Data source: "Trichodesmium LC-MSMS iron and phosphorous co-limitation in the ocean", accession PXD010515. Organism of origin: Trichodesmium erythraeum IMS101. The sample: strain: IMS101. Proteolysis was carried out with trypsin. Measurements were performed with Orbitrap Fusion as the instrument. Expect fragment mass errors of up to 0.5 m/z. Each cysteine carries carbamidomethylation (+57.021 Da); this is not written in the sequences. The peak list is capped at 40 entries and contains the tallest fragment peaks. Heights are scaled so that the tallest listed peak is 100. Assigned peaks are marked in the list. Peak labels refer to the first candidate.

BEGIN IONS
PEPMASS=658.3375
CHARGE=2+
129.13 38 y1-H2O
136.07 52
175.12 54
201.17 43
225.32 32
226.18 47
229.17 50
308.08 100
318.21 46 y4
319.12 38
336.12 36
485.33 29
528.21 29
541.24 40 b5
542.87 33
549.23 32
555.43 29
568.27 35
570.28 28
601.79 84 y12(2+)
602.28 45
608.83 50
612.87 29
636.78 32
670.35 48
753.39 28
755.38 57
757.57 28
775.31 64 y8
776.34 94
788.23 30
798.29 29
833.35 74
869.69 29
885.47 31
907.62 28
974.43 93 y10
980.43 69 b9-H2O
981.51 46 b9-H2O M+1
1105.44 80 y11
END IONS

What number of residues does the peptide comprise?
A total of 13 residues.

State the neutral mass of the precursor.
With 1.00728 as the proton mass, (m/z − 1.00728) × 2 = 1314.660 Da.

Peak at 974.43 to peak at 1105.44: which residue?
Observed 131.01, residue mass 131.04, matched to methionine (M).

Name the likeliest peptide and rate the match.
LPMAQLNTEGGGK [near certain, 99%]

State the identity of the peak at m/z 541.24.
The ion b5 gives the peak at m/z 541.24; it corresponds to the first 5 residues (LPMAQ), charge 1+.

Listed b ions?
b5.